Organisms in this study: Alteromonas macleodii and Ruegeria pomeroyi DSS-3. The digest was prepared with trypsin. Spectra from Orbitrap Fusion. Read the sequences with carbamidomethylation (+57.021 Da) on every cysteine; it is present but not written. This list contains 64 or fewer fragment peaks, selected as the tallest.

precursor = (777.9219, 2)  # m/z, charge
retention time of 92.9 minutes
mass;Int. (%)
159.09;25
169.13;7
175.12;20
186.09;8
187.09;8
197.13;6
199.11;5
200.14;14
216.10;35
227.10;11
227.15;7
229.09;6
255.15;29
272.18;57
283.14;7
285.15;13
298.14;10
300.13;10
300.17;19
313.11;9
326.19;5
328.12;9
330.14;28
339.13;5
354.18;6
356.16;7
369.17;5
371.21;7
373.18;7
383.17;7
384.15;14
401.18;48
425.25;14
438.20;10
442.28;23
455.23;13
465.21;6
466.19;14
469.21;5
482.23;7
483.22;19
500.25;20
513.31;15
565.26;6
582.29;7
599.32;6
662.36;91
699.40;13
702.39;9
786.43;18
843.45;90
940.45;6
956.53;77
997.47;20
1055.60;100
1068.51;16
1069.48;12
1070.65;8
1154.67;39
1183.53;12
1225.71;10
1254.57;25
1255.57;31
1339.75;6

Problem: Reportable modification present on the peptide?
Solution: No, none.

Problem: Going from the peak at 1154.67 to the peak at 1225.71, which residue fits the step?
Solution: With a residue mass of 71.04, alanine (A) matches the gap of 71.04.

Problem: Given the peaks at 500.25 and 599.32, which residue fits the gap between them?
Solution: The two peaks differ by 99.07; this matches valine (V), residue mass 99.07.

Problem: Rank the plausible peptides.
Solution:
- TNNAVVIGSWAPVAR [secure, 99%]

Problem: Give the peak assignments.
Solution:
- 1055.60: y10
- 843.45: y8
- 956.53: y9
- 401.18: b4
- 1154.67: y11
- 216.10: b2
- 330.14: b3
- 159.09: imm W
- 442.28: y4
- 175.12: y1
- 500.25: b5
- 483.22: b5-NH3
- 786.43: y7
- 513.31: y5
- 425.25: y4-NH3
- 384.15: b4-NH3
- 285.15: internal-NAV
- 699.40: y6
- 1225.71: y12
- 300.13: internal-NNA
- 313.11: b3-NH3
- 186.09: internal-NA
- 582.29: b6-NH3
- 373.18: a4
- 482.23: b5-H2O
- 383.17: b4-H2O
- 169.13: internal-PV-CO
- 197.13: internal-PV
- 229.09: internal-NN
- 599.32: b6
- 1339.75: y13

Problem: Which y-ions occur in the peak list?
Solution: y1, y4, y5, y6, y7, y8, y9, y10, y11, y12 and y13.

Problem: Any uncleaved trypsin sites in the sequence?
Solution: None.